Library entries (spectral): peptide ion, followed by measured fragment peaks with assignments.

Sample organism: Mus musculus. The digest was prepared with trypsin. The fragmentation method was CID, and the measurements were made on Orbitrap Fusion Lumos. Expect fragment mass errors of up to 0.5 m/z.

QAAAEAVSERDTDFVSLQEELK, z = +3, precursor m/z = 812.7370
m/z 664.0 intensidad 66
m/z 751.4 intensidad 28
m/z 759.4 intensidad 40 = y6
m/z 777.2 intensidad 38
m/z 781.4 intensidad 30 = y13-H2O 2+
m/z 786.9 intensidad 54
m/z 788.0 intensidad 31
m/z 790.4 intensidad 34 = y13 2+
m/z 791.7 intensidad 34
m/z 794.5 intensidad 31
m/z 795.5 intensidad 65
m/z 801.0 intensidad 100
m/z 803.4 intensidad 76
m/z 804.3 intensidad 44
m/z 806.7 intensidad 36
m/z 846.4 intensidad 99 = y7
m/z 847.4 intensidad 54 = y7 isotope
m/z 850.5 intensidad 30
m/z 855.1 intensidad 28 = y14 2+
m/z 866.3 intensidad 36
m/z 898.6 intensidad 64 = y15 2+
m/z 940.7 intensidad 58
m/z 941.4 intensidad 41
m/z 945.5 intensidad 29 = y8
m/z 948.1 intensidad 34 = y16 2+
m/z 983.7 intensidad 54 = y17 2+
m/z 984.5 intensidad 33
m/z 985.7 intensidad 49
m/z 1037.4 intensidad 40
m/z 1040.5 intensidad 38
m/z 1048.2 intensidad 43 = y18 2+
m/z 1079.8 intensidad 39
m/z 1080.6 intensidad 57
m/z 1092.6 intensidad 37 = y9
m/z 1104.7 intensidad 30
m/z 1105.6 intensidad 29
m/z 1119.2 intensidad 85 = y20 2+
m/z 1120.1 intensidad 42
m/z 1136.8 intensidad 29 = b21-H2O 2+
m/z 1165.5 intensidad 39
Confidence in the match: very strong

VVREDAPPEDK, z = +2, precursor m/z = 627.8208
m/z 244.1 intensidad 10 = y2-H2O
m/z 262.1 intensidad 7 = y2
m/z 506.4 intensidad 82
m/z 514.9 intensidad 17
m/z 520.9 intensidad 7
m/z 527.2 intensidad 7
m/z 543.0 intensidad 8
m/z 556.0 intensidad 11
m/z 559.9 intensidad 11
m/z 562.2 intensidad 16
m/z 564.3 intensidad 11
m/z 571.4 intensidad 10
m/z 583.5 intensidad 7
m/z 585.2 intensidad 18 = y5
m/z 586.4 intensidad 12
m/z 588.0 intensidad 18
m/z 595.9 intensidad 33
m/z 597.0 intensidad 29
m/z 598.0 intensidad 11
m/z 599.2 intensidad 38 = b5
m/z 600.3 intensidad 11 = b5 isotope
m/z 602.7 intensidad 7
m/z 605.8 intensidad 10
m/z 606.6 intensidad 19
m/z 610.0 intensidad 67
m/z 610.9 intensidad 76
m/z 611.7 intensidad 13
m/z 613.2 intensidad 14
m/z 618.9 intensidad 100 = p-H2O 2+
m/z 619.9 intensidad 59
m/z 620.6 intensidad 11
m/z 656.3 intensidad 20 = y6
m/z 657.2 intensidad 8 = y6 isotope
m/z 670.3 intensidad 31 = b6
m/z 672.3 intensidad 15
m/z 767.2 intensidad 7 = b7
m/z 993.4 intensidad 14 = b9
m/z 994.6 intensidad 15
m/z 1011.5 intensidad 12
m/z 1108.6 intensidad 8 = b10
Confidence in the match: very strong